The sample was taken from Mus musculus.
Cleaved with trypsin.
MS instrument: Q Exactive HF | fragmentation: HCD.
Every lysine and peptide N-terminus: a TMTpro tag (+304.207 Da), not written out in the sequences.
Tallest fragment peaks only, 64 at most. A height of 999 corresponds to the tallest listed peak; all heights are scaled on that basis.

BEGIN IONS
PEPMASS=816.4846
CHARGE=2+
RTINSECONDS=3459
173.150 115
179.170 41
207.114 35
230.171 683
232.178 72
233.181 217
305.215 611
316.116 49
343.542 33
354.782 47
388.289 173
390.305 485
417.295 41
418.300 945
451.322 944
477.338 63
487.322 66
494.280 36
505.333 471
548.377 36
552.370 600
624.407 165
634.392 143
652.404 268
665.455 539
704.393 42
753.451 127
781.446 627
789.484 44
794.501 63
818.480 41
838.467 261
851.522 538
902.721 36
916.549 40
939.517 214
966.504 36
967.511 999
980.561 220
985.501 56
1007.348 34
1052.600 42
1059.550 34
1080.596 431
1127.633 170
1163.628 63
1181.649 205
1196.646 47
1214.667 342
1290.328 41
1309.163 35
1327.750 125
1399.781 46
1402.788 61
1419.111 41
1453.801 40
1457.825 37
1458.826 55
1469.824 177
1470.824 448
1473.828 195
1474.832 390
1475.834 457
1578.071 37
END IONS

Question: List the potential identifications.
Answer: LSFEGELTK [99%]

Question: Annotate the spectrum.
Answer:
b6	967.51
b1	418.30
y1	451.32
b4	781.45
whole tag	305.22
y2	552.37
y3	665.46
y5	851.52
a1	390.31
b2	505.33
b7	1080.60
y8	1214.67
b3	652.40
b5	838.47
y6	980.56
a6	939.52
b8	1181.65
y7	1127.63
a3	624.41
b3-18	634.39
a4	753.45
b2-18	487.32
b8-18	1163.63
y4	794.50
a2	477.34
EGE internal	316.12
y8-18	1196.65
a7	1052.60

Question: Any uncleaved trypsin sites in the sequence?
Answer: It has none.

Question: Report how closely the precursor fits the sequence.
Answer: Calculated m/z 816.4786 implies an error of +7.3 ppm.

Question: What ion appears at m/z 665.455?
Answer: You are looking at y3 at m/z 665.455, which corresponds to the last 3 residues (LTK), charge 1+.